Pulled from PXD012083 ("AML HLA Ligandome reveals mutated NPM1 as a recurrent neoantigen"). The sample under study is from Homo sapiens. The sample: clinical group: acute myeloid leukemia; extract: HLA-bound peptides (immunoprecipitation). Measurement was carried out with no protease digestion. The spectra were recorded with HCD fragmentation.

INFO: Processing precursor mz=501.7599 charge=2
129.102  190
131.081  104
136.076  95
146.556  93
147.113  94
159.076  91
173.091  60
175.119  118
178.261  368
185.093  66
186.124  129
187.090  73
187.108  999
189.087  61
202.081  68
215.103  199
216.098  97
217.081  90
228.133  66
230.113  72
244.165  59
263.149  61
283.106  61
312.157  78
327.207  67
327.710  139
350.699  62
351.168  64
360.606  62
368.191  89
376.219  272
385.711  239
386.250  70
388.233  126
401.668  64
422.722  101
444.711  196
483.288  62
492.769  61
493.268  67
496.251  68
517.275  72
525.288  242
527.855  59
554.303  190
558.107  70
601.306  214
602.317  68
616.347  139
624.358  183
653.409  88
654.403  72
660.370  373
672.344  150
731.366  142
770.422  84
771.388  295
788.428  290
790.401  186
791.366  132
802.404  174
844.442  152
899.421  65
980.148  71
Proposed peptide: SAGYVHVNR, very high
Formula: C43H67N15O13
Calculated monoisotopic mass: 1001.5043 Da
Precursor error: +1.0 ppm
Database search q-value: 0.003
Neutral mass: 1001.505 Da
Fragment matches:
129.102  190 n/a
131.081  104 a2
136.076  95 Imm-Y
146.556  93 n/a
147.113  94 n/a
159.076  91 b2
173.091  60 n/a
175.119  118 y1
178.261  368 n/a
185.093  66 n/a
186.124  129 n/a
187.090  73 n/a
187.108  999 n/a
189.087  61 n/a
202.081  68 n/a
215.103  199 n/a
216.098  97 b3
217.081  90 n/a
228.133  66 n/a
230.113  72 n/a
244.165  59 n/a
263.149  61 y4 2+
283.106  61 n/a
312.157  78 n/a
327.207  67 n/a
327.710  139 n/a
350.699  62 n/a
351.168  64 n/a
360.606  62 n/a
368.191  89 n/a
376.219  272 n/a
385.711  239 n/a
386.250  70 n/a
388.233  126 y3
401.668  64 n/a
422.722  101 y7 2+
444.711  196 n/a
483.288  62 n/a
492.769  61 n/a
493.268  67 n/a
496.251  68 n/a
517.275  72 n/a
525.288  242 y4
527.855  59 n/a
554.303  190 n/a
558.107  70 n/a
601.306  214 n/a
602.317  68 n/a
616.347  139 n/a
624.358  183 y5
653.409  88 n/a
654.403  72 n/a
660.370  373 n/a
672.344  150 n/a
731.366  142 n/a
770.422  84 n/a
771.388  295 n/a
788.428  290 n/a
790.401  186 n/a
791.366  132 n/a
802.404  174 n/a
844.442  152 y7
899.421  65 n/a
980.148  71 n/a